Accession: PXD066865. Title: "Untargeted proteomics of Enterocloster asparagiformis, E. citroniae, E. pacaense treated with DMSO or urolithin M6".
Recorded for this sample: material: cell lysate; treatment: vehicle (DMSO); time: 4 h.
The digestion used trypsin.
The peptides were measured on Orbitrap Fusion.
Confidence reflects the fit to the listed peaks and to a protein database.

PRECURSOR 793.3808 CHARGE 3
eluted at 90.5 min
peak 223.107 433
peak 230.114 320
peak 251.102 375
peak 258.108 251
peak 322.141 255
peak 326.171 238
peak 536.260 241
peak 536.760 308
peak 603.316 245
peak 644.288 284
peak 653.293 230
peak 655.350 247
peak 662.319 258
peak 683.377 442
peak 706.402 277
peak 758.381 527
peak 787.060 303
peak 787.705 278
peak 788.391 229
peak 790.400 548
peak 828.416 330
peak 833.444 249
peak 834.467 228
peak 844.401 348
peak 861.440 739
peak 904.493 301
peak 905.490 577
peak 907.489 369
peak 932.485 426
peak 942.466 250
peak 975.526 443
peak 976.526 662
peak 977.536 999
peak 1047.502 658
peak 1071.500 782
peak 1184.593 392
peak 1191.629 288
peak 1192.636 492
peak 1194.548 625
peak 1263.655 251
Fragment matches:
b2: 230.114
internal DAA: 258.108
b9^2: 536.260
b9^2 13C: 536.760
b5: 644.288
parent-NH3^3: 787.705
y8: 790.400
b7: 828.416
y9-NH3: 844.401
y9: 861.440
y10: 932.485
b8: 942.466
y11: 1047.502
b9: 1071.500
b10: 1184.593
y12: 1194.548
Best hit: TQEERLANEIM(ox)DAANNTGASVK, fairly high, 90%
Modified residues: oxidation on M11
Calculated mass: 2377.1180 Da
Explained intensity: 43%
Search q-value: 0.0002
From protein: Small ribosomal subunit protein uS7 (rpsG, C0D874)
Protein positions: 125-146
Neutral mass: 2377.121 Da
Residues the ladder does not order: T1-Q2, E3-R5, L6-A7, N15-K22